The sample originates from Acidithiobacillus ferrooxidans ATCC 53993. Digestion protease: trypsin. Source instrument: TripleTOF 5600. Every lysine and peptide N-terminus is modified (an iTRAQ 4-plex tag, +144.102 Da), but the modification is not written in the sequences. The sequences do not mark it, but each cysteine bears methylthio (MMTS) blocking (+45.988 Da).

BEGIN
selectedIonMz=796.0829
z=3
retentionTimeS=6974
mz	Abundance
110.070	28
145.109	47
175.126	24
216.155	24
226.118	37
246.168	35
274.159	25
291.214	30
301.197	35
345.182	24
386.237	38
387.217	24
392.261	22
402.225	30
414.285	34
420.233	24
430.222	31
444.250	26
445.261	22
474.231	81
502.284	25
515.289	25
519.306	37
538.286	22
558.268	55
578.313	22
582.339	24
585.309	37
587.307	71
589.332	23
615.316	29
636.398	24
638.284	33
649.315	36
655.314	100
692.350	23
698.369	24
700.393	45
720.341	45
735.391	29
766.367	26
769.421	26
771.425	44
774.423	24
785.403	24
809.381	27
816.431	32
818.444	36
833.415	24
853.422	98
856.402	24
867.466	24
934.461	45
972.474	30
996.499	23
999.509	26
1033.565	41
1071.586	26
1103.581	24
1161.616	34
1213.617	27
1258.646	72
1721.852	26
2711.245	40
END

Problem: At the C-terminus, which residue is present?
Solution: R, that is, arginine.

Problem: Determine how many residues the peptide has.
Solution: 23 amino acid residues.

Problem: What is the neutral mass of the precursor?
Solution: Using (m/z − 1.00728) × 3, the mass is 2385.227 Da.

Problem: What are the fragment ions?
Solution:
- y_6, 649.315
- y_7, 720.341
- y_8, 833.415
- y_9, 934.461
- y_10, 1033.565
- y_12, 1161.616
- y_13, 1258.646
- b_2, 345.182
- b_3, 474.231
- b_4, 587.307
- b_5, 700.393
- b_6, 771.425
- y_16-18(2+), 735.391
- internal PGA, 226.118
- internal TIAT, 387.217
- cleaved tag, 145.109

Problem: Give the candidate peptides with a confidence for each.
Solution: {"EAEIIAQAGTPGAVTIATNMAGR": "very strong"}

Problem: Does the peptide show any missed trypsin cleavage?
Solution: No site was missed.